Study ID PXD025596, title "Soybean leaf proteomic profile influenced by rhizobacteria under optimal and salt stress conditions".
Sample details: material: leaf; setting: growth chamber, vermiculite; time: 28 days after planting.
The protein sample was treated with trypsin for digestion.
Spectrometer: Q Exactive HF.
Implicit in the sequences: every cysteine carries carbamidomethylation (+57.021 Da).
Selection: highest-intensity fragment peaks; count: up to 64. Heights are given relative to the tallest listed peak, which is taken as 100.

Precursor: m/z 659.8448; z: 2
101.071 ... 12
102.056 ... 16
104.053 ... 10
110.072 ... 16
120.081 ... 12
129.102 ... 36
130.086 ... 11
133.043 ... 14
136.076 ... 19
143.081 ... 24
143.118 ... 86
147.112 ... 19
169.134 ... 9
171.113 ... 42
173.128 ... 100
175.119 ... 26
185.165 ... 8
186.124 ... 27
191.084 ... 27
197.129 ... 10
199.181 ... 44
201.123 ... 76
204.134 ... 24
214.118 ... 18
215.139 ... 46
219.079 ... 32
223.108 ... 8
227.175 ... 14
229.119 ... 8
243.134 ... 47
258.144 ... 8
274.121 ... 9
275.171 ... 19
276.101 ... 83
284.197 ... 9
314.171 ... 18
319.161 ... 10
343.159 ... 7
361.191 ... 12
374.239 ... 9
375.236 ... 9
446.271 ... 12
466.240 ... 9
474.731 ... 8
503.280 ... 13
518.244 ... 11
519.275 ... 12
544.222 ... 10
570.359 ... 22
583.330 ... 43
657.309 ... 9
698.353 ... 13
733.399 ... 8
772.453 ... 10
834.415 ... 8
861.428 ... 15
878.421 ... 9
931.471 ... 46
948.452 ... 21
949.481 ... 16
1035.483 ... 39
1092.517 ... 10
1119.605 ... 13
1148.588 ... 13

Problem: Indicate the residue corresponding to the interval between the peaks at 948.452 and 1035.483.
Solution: A residue mass of 87.032, that of serine (S), matches the observed gap of 87.031.

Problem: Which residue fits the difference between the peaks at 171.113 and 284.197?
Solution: The gap amounts to 113.084; the matching residue is leucine or isoleucine (L/I) at residue mass 113.084.

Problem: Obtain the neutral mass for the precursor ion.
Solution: M = (m/z − 1.00728) × 2 = 1317.675 Da.

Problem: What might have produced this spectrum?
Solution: GILSSYDHASIR - 90%

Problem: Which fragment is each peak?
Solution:
y1 175.119
y3 375.236
y4 446.271
y5 583.330
y6 698.353
y7 861.428
y8 948.452
y8 2+ 474.731
y9 1035.483
y9 2+ 518.244
b2 171.113
b3 284.197
a2 143.118
immonium H 110.072
immonium Y 136.076
Likely also present: LEAACIGVVEAGK, 2+, precursor 658.85. Ions: y1 147.112, y2 204.134, b2 243.134, y3 275.171, b3 314.171, y5 503.280, y8 772.453